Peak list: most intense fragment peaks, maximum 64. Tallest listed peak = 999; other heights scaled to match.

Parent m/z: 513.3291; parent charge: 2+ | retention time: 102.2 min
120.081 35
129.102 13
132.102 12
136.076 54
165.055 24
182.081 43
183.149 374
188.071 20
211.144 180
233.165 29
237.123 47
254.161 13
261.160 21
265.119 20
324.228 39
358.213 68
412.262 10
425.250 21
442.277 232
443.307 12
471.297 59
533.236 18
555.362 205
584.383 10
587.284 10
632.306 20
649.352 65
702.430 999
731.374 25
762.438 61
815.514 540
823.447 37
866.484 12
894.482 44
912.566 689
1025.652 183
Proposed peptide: LPIFLPRVA [0.80]; or LPLFLGRLP [0.20]
Neutral mass: 1024.644 Da
Assignments under the best match:
120.081 35 imm. F
129.102 13 unknown
132.102 12 unknown
136.076 54 unknown
165.055 24 unknown
182.081 43 unknown
183.149 374 a2
188.071 20 unknown
211.144 180 b2
233.165 29 internal IF-CO
237.123 47 unknown
254.161 13 internal PR
261.160 21 internal IF
265.119 20 unknown
324.228 39 b3
358.213 68 internal PIF
412.262 10 unknown
425.250 21 y4-NH3
442.277 232 y4
443.307 12 unknown
471.297 59 b4
533.236 18 unknown
555.362 205 y5
584.383 10 b5
587.284 10 unknown
632.306 20 unknown
649.352 65 unknown
702.430 999 y6
731.374 25 unknown
762.438 61 unknown
815.514 540 y7
823.447 37 unknown
866.484 12 unknown
894.482 44 unknown
912.566 689 y8
1025.652 183 precursor

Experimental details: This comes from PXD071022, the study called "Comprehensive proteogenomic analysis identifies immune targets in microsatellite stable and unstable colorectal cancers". Origin (species): Homo sapiens. The sample: material: primary tumor tissue (colon); clinical group: colorectal adenocarcinoma; extract: HLA class I peptides (W6/32 immunoprecipitation). Undigested sample; no protease applied. Acquired on Orbitrap Ascend.